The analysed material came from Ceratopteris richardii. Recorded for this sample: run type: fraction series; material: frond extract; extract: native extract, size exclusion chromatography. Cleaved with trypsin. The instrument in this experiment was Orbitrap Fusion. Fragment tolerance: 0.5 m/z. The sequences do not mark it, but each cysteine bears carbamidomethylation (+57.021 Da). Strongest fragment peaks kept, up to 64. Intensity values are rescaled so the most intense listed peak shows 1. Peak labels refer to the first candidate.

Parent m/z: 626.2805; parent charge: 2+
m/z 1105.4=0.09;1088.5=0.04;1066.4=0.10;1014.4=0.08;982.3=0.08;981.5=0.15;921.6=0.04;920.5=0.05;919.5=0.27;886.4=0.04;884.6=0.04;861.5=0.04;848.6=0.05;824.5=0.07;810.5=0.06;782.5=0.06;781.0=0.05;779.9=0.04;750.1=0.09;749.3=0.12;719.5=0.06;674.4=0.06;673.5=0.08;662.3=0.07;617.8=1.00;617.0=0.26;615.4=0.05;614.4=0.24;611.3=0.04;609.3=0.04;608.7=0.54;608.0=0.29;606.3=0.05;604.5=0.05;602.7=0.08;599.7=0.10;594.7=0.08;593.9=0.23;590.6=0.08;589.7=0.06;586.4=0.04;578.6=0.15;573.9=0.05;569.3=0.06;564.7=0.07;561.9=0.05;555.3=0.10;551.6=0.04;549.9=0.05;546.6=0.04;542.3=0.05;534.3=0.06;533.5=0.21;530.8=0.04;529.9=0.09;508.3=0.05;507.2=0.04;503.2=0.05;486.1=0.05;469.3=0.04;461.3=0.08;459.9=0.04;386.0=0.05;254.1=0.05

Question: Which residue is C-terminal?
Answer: It is lysine (K).

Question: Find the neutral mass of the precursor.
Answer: The neutral mass is 1250.546 Da, from (m/z − 1.00728) × 2.

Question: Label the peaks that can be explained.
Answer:
503.2: b5
533.5: y4 or y9^2
662.3: y5
749.3: y6
919.5: y8
920.5: y8 iso1
1066.4: y9
1088.5: b10-NH3
1105.4: b10

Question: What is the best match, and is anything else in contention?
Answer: GQM[Oxidation]GLSEEEQK
Estimated confidence: 99%